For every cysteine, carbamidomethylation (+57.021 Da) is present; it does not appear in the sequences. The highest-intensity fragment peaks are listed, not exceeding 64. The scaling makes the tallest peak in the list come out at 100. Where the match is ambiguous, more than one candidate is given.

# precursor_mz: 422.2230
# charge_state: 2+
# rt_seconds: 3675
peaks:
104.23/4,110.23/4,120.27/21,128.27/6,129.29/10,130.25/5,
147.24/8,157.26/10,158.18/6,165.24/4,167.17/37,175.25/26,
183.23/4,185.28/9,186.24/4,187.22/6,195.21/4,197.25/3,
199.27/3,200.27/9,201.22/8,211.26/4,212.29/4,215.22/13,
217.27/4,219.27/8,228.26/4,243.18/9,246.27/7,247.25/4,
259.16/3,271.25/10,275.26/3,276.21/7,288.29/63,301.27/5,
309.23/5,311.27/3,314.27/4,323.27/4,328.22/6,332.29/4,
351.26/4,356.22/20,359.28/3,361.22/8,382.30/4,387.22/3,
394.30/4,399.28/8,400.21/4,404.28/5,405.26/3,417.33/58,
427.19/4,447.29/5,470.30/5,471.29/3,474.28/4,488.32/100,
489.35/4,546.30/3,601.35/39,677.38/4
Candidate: [Gln->pyro-Glu]-QMLAELR
Conf.: 0.99
Other contenders: none
Mods: cyclisation to pyroglutamate on the N-terminus
Chemical formula: C36H62N10O11S
Monoisotopic mass: 842.4320 Da
Precursor error: -0.7 ppm
Matched intensity: 56%
Bond coverage: 5 of 6
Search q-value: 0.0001
Neutral mass: 842.431 Da
Residues whose order the peaks leave open: Q1-M2
Ion assignments:
- y1-H2O, 157.26
- y1, 175.25
- a2, 215.22
- b2, 243.18
- y2-NH3, 271.25
- y2, 288.29
- a3, 328.22
- b3, 356.22
- y3, 417.33
- b4, 427.19
- y4-H2O, 470.30
- y4, 488.32
- y4 13C, 489.35
- y5, 601.35

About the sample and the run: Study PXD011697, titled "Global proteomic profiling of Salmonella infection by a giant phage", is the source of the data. Source organism: Salmonella phage SPN3US. Sample conditions: material: cells; medium: M9CA medium with glucose. Enzyme used for proteolysis: trypsin. MS used: Orbitrap Fusion Lumos. Fragment masses are of low resolution, good to about 0.5 m/z.